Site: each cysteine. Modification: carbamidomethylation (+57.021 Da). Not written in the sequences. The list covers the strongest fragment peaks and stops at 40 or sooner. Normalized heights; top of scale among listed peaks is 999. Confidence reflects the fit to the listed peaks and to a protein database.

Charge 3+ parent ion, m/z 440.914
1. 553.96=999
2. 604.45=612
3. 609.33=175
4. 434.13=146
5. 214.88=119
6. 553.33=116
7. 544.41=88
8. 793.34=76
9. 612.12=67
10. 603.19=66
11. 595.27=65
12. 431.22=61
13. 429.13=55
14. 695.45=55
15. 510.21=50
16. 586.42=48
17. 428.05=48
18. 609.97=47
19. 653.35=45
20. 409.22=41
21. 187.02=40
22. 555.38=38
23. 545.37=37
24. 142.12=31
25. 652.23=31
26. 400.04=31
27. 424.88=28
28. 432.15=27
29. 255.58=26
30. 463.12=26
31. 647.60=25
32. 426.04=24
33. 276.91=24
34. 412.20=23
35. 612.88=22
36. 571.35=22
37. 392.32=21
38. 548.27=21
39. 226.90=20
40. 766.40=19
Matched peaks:
409.22 y3
609.33 y5
793.34 y7
553.96 y10++
604.45 y11++
187.02 a2
Best match: ITGQKPSVTYAR
Est. probability: 0.99
Chemical formula: C58H97N17O18; Intensity explained: 55%; Backbone bonds with an ion: 5 of 11; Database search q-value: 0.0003; Protein's organism: Akkermansia muciniphila; Measured neutral mass: 1319.720 Da; Order not shown by the fragments: G3-K5, P6-S7, V8-T9, Y10-R12

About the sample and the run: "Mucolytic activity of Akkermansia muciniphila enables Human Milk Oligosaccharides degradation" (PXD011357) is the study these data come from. The sample was sourced from Akkermansia muciniphila ATCC BAA-835. Experimental condition: strain: Muc T (ATCC BAA-835); material: cells; genotype: wild type; medium: basal medium with 0.5% purified mucin; time: 15 h. Peptides were generated by digestion with trypsin. The instrument was LTQ Orbitrap, and the fragmentation method was CID. Fragment masses are of low resolution, good to about 0.5 m/z.